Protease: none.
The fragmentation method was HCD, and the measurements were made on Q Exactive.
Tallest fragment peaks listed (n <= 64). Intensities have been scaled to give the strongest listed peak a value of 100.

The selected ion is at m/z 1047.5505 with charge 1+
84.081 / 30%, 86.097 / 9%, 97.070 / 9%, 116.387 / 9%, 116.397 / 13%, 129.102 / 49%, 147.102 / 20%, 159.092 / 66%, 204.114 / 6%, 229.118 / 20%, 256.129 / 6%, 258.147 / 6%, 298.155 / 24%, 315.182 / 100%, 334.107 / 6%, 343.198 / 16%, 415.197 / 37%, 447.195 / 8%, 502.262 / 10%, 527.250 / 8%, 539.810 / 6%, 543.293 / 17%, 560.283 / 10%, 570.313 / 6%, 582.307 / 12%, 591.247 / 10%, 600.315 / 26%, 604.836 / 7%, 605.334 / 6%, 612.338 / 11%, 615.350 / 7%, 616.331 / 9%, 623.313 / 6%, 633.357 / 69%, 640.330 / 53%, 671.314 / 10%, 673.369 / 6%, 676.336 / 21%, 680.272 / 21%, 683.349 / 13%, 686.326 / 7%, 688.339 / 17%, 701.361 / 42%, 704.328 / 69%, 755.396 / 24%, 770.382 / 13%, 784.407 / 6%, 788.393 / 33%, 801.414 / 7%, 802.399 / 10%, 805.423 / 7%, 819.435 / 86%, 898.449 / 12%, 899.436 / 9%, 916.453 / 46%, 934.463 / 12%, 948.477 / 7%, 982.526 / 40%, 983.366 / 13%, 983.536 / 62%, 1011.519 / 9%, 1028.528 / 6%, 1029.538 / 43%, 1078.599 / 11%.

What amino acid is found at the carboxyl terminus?
It is leucine or isoleucine (L/I).

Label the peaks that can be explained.
K-NH3 immonium at 84.08 | L/I immonium at 86.10 | W immonium at 159.09 | b2+ at 229.12 | internal WK at 315.18 | b3+ at 415.20 | b4+ at 543.29 | b5-H2O+ at 582.31 | b5+ at 600.32 | y6-H2O+ at 615.35 | y6-NH3+ at 616.33 | y6+ at 633.36 | a6+ at 673.37 | b6-H2O+ at 683.35 | b6+ at 701.36 | b7-H2O+ at 770.38 | b7+ at 788.39 | y7+ at 819.44 | b8-H2O+ at 898.45 | b8+ at 916.45 | y8+ at 948.48 | precursor-H2O+ at 1029.54

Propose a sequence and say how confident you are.
VEWKGTSQL
Posterior probability: 0.99
Alternative assignments: none in contention

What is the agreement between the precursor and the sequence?
From the calculated m/z, 1047.5469, an error of +3.4 ppm follows.

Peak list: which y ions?
y6, y7 and y8.